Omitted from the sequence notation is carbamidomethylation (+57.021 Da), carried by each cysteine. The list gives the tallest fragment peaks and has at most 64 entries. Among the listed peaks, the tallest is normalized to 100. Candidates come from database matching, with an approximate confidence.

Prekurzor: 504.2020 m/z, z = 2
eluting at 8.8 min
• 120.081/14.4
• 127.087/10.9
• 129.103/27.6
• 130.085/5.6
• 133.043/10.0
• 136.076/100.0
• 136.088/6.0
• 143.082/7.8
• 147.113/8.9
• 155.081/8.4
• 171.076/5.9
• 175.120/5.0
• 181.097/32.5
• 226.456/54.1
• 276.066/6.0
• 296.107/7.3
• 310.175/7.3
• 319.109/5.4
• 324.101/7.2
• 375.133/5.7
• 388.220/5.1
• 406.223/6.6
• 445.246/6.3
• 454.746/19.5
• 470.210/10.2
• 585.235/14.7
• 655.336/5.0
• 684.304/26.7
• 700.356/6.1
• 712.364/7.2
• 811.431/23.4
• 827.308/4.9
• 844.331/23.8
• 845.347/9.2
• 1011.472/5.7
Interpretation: YCEHDQR, 90%
Mods: only the fixed ones
Precursor error: -3.2 ppm
Matched intensity: 36%
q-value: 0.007
Stretches of unproven order: E3-Q6
Fragment ions: 136.08 -> imm(Y), 684.30 -> y5+, 844.33 -> y6+, 133.04 -> imm(C(cam)), 296.11 -> a2+, 324.10 -> b2+, 175.12 -> y1+, 827.31 -> y6-NH3+

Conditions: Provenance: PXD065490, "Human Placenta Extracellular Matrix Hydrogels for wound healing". The sample under study is from Homo sapiens. Sample conditions: material: decellularized placental extracellular matrix. The protease used was trypsin. The instrument used was Orbitrap Exploris 480.